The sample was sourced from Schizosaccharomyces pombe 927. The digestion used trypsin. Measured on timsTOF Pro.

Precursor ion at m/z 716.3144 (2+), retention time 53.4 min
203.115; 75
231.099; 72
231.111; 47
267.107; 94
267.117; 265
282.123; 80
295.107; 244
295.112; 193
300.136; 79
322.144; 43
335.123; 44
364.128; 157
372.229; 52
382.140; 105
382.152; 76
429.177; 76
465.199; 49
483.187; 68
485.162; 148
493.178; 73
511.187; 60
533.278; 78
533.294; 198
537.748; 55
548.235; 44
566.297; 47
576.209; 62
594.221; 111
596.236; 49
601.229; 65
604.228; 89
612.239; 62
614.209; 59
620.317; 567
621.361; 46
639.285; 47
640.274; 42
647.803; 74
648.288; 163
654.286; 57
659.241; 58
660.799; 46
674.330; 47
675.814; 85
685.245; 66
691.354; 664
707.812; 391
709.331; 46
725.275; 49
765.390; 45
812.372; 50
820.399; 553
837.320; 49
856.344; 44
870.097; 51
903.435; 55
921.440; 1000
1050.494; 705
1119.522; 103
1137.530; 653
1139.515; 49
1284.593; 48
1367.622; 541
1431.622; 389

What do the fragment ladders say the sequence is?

The neutral mass calculated from the precursor m/z 716.3144 and charge 2+ is 1430.614 Da.

We read the y series from the C-terminus, starting from water plus a proton (19.018):
y? 533.294: +514.276 = an open gap
y? 620.317: +87.023 = S
y? 691.354: +71.037 = A
y? 820.399: +129.045 = E
y? 921.440: +101.041 = T
y? 1050.494: +129.054 = E
y? 1137.530: +87.036 = S
y? 1284.593: +147.063 = F
From the last y ion up to MH+: 147.03 = M(+15.99)

b ladder, read from the N-terminal end, beginning with a proton (1.007):
b2 295.112: +294.105 = maybe F + M(+15.99), or M + Y; order not shown
b3 382.140: +87.028 = S
b4 511.187: +129.047 = E
b5 612.239: +101.052 = T

These singly charged ions give only part of the sequence: M(ox)FSETEAS[514.276].

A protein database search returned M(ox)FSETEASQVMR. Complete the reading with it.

- QVMR: calculated 514.269, observed 514.276
Its calculated mass is 1430.617 Da, and the precursor gives 1430.614.

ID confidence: 0.99
Explained peaks: 533.294: y4, 620.317: y5 +S, 691.354: y6 +A, 820.399: y7 +E, 921.440: y8 +T, 1050.494: y9 +E, 1137.530: y10 +S, 1284.593: y11 +F, 295.112: b2 +M(ox)F, 382.140: b3 +S, 511.187: b4 +E, 612.239: b5 +T, 674.330: y6-NH3, 903.435: y8-H2O, 1119.522: y10-H2O, 231.111: b2-CH4SO, 364.128: b3-H2O, 493.178: b4-H2O, 548.235: b5-CH4SO, 594.221: b5-H2O, 267.117: a2, 707.812: precursor-NH3++, 1431.622: precursor, 231.099: int ET, 465.199: int FSET